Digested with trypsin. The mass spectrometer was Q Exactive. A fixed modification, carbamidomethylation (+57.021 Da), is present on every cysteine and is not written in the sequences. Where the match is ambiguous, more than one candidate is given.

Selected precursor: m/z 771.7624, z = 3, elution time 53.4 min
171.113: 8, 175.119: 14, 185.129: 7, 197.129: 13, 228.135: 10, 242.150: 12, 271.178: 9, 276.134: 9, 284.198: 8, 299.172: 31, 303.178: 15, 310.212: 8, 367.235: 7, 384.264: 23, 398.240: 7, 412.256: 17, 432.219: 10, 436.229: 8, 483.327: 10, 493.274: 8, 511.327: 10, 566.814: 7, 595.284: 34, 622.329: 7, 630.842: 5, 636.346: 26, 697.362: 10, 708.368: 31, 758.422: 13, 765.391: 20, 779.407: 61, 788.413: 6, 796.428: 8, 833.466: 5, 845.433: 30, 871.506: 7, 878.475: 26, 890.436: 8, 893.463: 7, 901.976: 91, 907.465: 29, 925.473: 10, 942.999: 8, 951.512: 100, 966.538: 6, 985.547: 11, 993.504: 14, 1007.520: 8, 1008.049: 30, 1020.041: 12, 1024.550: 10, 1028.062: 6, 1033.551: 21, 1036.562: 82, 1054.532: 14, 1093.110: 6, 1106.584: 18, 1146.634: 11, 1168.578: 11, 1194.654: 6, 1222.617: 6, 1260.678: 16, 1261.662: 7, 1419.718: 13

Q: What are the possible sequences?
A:
  GALGLVINRPTDIDLESLFNR, 99%

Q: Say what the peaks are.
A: 171.113 -> int(LG), 175.119 -> y1, 185.129 -> int(AL), 228.135 -> int(IN), 242.150 -> b3, 271.178 -> a4, 284.198 -> int(LGL), 299.172 -> b4, 384.264 -> a5, 412.256 -> b5, 436.229 -> y3, 483.327 -> a6, 511.327 -> b6, 636.346 -> y5, 765.391 -> y6, 779.407 -> y13-H2O++, 788.413 -> y13++, 845.433 -> y14++, 878.475 -> y7, 893.463 -> y15-NH3++, 901.976 -> y15++, 942.999 -> y16-NH3++, 951.512 -> y16++, 993.504 -> y8, 1008.049 -> y17++, 1036.562 -> y18++, 1093.110 -> y19++, 1106.584 -> y9, 1419.718 -> y12
Probably co-isolated: AGFPPIHLAEINFQALYEQR, charge 3, m/z 772.07; its peaks: 276.134 -> b3, 303.178 -> y2, 432.219 -> y3, 595.284 -> y4, 708.368 -> y5, 833.466 -> b8, 907.465 -> y7, 1033.551 -> b10, 1054.532 -> y8, 1146.634 -> b11, 1168.578 -> y9, 1260.678 -> b12